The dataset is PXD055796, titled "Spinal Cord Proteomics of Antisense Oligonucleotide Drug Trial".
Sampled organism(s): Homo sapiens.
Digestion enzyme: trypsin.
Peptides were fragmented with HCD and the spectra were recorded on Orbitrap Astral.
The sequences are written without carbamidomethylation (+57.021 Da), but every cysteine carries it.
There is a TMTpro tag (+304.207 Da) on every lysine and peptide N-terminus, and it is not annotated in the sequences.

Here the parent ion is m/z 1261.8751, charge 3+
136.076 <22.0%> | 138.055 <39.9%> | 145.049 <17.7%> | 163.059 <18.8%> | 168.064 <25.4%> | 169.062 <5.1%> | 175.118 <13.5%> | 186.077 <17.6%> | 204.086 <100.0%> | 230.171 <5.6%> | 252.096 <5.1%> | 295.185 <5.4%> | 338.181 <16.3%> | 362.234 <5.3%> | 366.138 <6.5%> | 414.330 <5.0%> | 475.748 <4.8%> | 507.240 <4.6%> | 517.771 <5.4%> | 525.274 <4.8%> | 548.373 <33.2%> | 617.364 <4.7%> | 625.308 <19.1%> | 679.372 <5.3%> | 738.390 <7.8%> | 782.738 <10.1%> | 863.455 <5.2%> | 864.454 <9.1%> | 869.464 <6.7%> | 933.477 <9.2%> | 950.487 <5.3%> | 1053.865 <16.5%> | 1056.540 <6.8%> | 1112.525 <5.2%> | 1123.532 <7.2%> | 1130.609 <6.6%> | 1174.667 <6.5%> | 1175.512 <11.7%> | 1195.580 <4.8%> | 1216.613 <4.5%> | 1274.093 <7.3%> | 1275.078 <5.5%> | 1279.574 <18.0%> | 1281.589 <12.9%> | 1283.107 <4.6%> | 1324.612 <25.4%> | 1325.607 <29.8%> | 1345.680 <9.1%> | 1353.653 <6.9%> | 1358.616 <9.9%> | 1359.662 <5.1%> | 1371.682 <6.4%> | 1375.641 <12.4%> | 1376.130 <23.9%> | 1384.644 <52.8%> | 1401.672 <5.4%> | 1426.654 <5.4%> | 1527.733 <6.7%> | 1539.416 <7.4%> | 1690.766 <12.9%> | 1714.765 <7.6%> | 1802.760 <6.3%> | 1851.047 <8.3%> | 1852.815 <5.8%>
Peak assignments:
204.086: oxonium HexNAc
1384.644: Y1^2
138.055: oxonium HexNAc fragment
168.064: oxonium HexNAc-2H2O
136.076: imm. Y
625.308: y4
186.077: oxonium HexNAc-H2O
338.181: y2
175.118: y1
1281.589: b9
864.454: b5 13C
738.390: y5
366.138: oxonium HexHexNAc
1426.654: b10-H2O
950.487: b6
863.455: b5
507.240: y3-NH3
1283.107: Y0^2
First choice: LGDCISEDSYPDGN[Glycan:HexNAc2Hex5]ITWYR via the M+2 peak, probability 90%
Elemental formula: C152[13C]7H242N28[15N]2O73S; Monoisotopic mass: 3780.6043 Da; Backbone bonds with an ion: 7 of 18; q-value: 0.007; Protein match: CD166 antigen (ALCAM, Q13740); Position in protein: 154-172; Species: Homo sapiens; Observed mass: 3782.603 Da (M+2 peak)